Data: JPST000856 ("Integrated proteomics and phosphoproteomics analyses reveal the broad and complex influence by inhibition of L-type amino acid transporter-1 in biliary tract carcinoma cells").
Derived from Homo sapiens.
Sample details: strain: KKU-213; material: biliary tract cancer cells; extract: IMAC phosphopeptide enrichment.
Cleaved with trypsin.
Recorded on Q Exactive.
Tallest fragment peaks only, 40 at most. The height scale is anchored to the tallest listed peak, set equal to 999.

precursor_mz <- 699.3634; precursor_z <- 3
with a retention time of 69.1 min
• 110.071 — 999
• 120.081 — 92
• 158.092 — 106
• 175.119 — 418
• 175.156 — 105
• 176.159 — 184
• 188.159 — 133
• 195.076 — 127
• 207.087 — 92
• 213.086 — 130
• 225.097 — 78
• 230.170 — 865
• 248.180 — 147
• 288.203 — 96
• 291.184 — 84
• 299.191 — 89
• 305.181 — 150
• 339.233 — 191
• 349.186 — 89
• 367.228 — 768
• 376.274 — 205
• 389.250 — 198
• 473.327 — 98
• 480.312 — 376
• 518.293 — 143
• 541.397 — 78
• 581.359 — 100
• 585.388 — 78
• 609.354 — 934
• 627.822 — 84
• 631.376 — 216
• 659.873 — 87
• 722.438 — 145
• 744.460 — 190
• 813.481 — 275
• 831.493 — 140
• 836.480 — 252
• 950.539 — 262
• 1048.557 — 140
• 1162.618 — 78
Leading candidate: (tmt)-HLEINPDHS(ph)IIETLR [99%]
Backbone bonds with an ion: 12 of 14
Organism: Homo sapiens
Annotated peaks:
175.119,y1
288.203,y2
389.250,y3
518.293,y4
631.376,y5
744.460,y6
367.228,b1
480.312,b2
609.354,b3
305.181,b3 2+
722.438,b4
836.480,b5
1048.557,b7
158.092,y1-NH3
813.481,y7-H3PO4
950.539,y8-H3PO4
1162.618,y10-H3PO4
627.822,b9-H3PO4 2+
339.233,a1
581.359,a3
213.086,int PD
110.071,Imm-H
230.170,tag ion